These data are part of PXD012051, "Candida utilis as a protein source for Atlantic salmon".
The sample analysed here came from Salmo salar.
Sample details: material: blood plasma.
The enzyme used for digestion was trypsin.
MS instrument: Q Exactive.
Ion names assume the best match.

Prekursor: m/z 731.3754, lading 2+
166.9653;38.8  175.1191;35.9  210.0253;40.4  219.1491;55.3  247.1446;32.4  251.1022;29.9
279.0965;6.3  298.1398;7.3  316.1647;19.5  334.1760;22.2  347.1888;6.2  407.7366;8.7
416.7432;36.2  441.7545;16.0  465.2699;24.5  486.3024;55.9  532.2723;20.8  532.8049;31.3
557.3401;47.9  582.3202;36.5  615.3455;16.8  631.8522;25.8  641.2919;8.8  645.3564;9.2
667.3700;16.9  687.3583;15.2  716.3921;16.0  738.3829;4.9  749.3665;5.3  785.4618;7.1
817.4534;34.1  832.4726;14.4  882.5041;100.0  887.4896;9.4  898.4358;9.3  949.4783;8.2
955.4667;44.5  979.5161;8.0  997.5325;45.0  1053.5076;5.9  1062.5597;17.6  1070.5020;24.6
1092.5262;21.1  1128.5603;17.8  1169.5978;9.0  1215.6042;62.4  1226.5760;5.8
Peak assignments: 175.12 y1, 486.30 y4, 615.35 y5, 882.50 y8, 441.75 y8^2, 997.53 y9, 1128.56 y10, 1215.60 y11, 247.14 b2, 334.18 b3, 979.52 y9-18, 316.16 b3-18, 219.15 a2
Top hit: VFSMS(+27.99)PGLEPLTR (highly likely, 90%)
Calculated mass: 1460.7334 Da
Error: +2.0 ppm
Explained intensity: 43%
Bond coverage: 7 of 12
Observed mass: 1460.736 Da
Order not shown by the fragments: V1-F2, P6-L8, P10-T12